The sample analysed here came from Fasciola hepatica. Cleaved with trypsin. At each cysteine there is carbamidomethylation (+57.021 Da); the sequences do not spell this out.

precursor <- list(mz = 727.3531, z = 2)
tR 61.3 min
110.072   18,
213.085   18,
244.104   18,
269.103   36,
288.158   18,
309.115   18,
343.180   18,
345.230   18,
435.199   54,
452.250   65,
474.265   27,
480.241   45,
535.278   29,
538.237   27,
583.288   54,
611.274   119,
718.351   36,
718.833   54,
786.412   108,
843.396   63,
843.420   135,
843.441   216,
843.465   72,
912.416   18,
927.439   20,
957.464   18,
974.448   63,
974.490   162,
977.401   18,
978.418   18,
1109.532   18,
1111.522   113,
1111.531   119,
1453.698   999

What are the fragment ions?
345.230 [y3], 474.265 [y4], 786.412 [y7], 843.441 [y8], 974.490 [y9], 1111.531 [y10], 244.104 [b2], 343.180 [b3], 480.241 [b4], 611.274 [b5], 957.464 [y9-NH3], 583.288 [a5], 718.351 [precursor-H2O++], 718.833 [precursor-NH3++], 110.072 [imm(H)]

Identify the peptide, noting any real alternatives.
WGVHMGPNTEGLR, very high